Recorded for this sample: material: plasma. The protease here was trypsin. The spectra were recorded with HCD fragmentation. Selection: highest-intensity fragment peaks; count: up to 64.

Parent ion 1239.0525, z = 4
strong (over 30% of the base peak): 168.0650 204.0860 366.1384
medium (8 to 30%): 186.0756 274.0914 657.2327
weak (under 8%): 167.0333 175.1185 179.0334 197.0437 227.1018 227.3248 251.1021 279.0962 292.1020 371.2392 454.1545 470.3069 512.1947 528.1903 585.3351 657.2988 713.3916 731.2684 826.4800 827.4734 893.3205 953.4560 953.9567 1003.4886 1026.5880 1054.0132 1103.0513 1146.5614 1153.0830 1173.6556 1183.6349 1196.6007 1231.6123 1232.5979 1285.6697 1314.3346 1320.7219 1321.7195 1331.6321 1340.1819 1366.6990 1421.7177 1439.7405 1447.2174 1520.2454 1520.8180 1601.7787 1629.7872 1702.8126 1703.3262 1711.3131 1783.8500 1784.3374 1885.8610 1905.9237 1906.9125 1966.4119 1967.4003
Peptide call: VSN[+2789.9993]QTLSLFFTVLQDVPVR
How sure: strong, 90%
Modified residues: an N-glycan of composition HexNAc6Hex7Fuc1NeuAc1 on N3; Chemical formula: C206H334N32O106; Theoretical neutral mass: 4952.1729 Da; Precursor mass error: +1.6 ppm; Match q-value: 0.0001
Ion assignments: 175.1185 = y(1); 371.2392 = y(3); 470.3069 = y(4); 585.3351 = y(5); 713.3916 = y(6); 826.4800 = y(7); 1026.5880 = y(9); 1173.6556 = y(10); 1320.7219 = y(11); 1520.8180 = y(13); 168.0650 = ox HexNAc-2H2O; 186.0756 = ox HexNAc-H2O; 204.0860 = ox HexNAc; 274.0914 = ox NeuAc-H2O; 292.1020 = ox NeuAc; 366.1384 = ox HexHexNAc; 512.1947 = ox HexHexNAcFuc; 528.1903 = ox Hex2HexNAc; 657.2327 = ox HexHexNAcNeuAc; 1183.6349 = Y1²⁺; 1447.2174 = Y4²⁺; 1321.7195 = y(11) 13C